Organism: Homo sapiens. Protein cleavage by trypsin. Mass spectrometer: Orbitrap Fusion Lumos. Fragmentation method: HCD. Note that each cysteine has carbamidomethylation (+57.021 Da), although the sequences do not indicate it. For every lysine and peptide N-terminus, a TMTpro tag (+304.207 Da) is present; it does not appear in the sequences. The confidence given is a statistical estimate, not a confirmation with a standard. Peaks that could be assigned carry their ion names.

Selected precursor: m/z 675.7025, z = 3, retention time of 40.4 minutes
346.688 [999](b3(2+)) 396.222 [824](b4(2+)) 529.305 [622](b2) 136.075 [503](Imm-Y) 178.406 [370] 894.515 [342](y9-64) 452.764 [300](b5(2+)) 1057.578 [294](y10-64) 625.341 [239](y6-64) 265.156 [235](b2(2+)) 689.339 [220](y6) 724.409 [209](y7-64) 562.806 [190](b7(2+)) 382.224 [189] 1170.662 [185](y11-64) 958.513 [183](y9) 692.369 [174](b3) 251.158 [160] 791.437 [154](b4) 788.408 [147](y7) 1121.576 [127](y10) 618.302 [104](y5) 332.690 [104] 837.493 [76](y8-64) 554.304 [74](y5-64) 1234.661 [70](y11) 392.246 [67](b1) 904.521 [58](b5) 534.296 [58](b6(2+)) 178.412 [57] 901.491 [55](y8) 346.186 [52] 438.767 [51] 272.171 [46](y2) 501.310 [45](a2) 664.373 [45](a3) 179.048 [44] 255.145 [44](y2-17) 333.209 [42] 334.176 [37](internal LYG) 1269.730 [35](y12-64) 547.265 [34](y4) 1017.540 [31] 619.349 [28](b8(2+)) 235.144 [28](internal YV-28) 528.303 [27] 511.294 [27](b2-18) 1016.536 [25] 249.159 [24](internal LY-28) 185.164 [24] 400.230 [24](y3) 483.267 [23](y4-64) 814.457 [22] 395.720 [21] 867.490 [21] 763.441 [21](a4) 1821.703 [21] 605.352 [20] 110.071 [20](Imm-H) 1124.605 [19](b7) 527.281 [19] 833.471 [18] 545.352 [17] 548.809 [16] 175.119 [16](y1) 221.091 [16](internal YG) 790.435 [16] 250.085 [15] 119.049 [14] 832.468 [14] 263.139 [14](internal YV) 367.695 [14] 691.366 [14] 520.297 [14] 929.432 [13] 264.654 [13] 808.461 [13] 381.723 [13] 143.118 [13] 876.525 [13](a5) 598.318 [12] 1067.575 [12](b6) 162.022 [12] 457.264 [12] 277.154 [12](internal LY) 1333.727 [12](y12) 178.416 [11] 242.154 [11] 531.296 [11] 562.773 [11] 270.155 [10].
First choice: SHYVLYGLVAAM[Oxidation]QPR - 0.99
Calculated mass: 2024.0838 Da; Error: +0.9 ppm; Explained intensity: 82%; Backbone bonds with an ion: 14 of 14; From protein: 26S proteasome non-ATPase regulatory subunit 2 (PSMD2, Q13200); Residues: 814-828; Organism: Homo sapiens